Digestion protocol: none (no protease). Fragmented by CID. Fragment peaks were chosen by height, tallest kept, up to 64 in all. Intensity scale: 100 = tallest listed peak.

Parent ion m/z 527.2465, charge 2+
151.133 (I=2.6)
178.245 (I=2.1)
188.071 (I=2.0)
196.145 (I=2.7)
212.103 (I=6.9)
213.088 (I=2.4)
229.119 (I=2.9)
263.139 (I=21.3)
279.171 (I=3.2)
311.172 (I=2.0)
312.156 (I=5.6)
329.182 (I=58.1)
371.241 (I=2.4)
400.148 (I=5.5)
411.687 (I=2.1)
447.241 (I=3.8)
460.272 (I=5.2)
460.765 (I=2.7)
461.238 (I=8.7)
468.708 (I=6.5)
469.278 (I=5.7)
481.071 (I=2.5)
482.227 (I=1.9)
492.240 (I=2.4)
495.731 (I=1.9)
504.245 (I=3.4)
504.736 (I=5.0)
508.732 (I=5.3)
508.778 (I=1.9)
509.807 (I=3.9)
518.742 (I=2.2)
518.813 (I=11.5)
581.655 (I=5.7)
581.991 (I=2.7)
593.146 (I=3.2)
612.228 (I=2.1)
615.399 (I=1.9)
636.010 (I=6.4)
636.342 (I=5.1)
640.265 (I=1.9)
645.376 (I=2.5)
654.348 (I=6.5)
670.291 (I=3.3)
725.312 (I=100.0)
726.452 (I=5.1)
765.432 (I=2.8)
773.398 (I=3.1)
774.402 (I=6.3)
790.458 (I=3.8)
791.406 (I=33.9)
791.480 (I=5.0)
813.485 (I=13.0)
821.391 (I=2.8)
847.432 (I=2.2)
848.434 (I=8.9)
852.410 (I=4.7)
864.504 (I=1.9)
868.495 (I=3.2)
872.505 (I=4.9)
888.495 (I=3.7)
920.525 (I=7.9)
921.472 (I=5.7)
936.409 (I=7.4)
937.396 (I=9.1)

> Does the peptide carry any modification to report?
The answer is no.

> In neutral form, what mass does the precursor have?
1052.478 Da, where the mass equals 2 times (m/z − 1.00728).

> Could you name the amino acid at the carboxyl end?
Valine, written V.

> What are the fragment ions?
725.312: b6, 329.182: y3, 936.409: b8, 212.103: int. PN, 654.348: y6, 468.708: b8(2+), 312.156: y3-NH3, 400.148: b3, 636.342: y6-H2O, 229.119: int. DL, 213.088: int. PD, 612.228: b5, 411.687: b7(2+), 311.172: y3-H2O

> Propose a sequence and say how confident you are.
HMMPDLPNV, high